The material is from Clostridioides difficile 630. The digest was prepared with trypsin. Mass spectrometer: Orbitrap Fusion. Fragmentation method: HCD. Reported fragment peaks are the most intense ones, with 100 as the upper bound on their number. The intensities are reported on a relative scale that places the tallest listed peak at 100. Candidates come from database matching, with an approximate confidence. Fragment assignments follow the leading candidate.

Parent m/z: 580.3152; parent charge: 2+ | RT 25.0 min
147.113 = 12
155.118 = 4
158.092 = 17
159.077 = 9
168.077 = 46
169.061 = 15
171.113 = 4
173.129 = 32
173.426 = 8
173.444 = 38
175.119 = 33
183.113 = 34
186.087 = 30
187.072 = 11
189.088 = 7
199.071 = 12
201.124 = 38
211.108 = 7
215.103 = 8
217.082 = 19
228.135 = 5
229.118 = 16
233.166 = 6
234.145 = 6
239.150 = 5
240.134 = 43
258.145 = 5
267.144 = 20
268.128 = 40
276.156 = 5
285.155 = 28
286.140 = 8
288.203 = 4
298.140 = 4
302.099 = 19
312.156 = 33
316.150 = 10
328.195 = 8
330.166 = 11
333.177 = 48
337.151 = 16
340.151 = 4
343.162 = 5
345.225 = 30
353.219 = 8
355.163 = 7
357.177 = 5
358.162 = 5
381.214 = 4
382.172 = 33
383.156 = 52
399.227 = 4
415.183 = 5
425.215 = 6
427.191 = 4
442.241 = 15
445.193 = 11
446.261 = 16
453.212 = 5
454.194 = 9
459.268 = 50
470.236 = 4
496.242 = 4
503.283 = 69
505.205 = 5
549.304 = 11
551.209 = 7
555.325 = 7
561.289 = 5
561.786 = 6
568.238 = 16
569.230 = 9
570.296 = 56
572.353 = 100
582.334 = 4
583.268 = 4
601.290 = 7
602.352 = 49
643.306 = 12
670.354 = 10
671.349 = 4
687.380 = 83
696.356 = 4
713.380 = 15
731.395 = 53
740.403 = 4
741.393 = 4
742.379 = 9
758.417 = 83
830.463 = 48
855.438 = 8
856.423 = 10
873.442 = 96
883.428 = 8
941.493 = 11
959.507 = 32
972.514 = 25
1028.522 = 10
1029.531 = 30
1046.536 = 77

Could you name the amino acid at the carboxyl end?
Lysine, written K.

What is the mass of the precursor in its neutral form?
1158.616 Da, which is the difference m/z − 1.00728 multiplied by 2.

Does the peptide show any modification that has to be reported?
No reportable modification.

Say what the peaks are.
147.113 y1; 276.156 y2; 333.177 y3; 446.261 y4; 503.283 y5; 602.352 y6; 731.395 y7; 830.463 y8; 959.507 y9; 1046.536 y10; 201.124 b2; 330.166 b3; 258.145 y2-H2O; 316.150 y3-NH3; 713.380 y7-H2O; 941.493 y9-H2O; 1028.522 y10-H2O; 183.113 b2-H2O; 312.156 b3-H2O; 696.356 b7-H2O; 173.129 a2; 228.135 internal-GIG; 268.128 internal-EVG-H2O; 286.140 internal-EVG; 340.151 internal-EVE-H2O; 357.177 internal-GIGE; 358.162 internal-EVE; 399.227 internal-EVGI; 445.193 internal-SEVE

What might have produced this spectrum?
ISEVEVGIGEK (0.99)
Probable co-eluting peptide: QGVDADINGLR [z=2] - 175.119 y1; 186.087 b2; 285.155 b3; 288.203 y2; 345.225 y3; 459.268 y4; 572.353 y5; 687.380 y6; 758.417 y7; 873.442 y8; 972.514 y9; 1029.531 y10